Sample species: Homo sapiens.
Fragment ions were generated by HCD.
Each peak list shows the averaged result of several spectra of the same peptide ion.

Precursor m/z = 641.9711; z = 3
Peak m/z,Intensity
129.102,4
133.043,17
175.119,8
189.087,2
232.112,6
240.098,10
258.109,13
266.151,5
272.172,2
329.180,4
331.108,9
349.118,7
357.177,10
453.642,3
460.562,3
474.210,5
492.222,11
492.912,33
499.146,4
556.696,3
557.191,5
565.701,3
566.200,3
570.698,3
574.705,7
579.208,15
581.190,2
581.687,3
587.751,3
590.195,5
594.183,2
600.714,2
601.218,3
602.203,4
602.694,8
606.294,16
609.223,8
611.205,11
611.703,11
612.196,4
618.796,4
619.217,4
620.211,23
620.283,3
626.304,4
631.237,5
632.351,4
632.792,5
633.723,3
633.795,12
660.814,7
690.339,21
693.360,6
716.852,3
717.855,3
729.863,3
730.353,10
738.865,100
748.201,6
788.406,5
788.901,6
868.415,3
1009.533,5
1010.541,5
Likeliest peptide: TSC(+57.02)VPPAPC(+57.02)TPC(+57.02)APRPR - fairly confident
Formula: C79H130N26O24S3
Monoisotopic mass: 1922.8913 Da
Share of listed intensity explained: 40%
Backbone bonds with an ion: 7 of 16
From protein: Keratin, type I cuticular Ha1 (KRT31, Q15323)
Organism: Homo sapiens
Stretches of unproven order: T1-S2, P6-A7, P8-R15
Peak assignments:
| m/z | ion |
|---|---|
| 175.119 | y1+ |
| 272.172 | y2+ |
| 606.294 | y10++ |
| 690.339 | y12++ |
| 738.865 | y13++ |
| 788.406 | y14++ |
| 868.415 | y15++ |
| 189.087 | b2+ |
| 349.118 | b3+ |
| 729.863 | y13-H2O++ |
| 730.353 | y13-NH3++ |
| 331.108 | b3-H2O+ |
| 266.151 | int PPA |
| 133.043 | immonium C(cam) |
| 788.901 | y14++ isotope |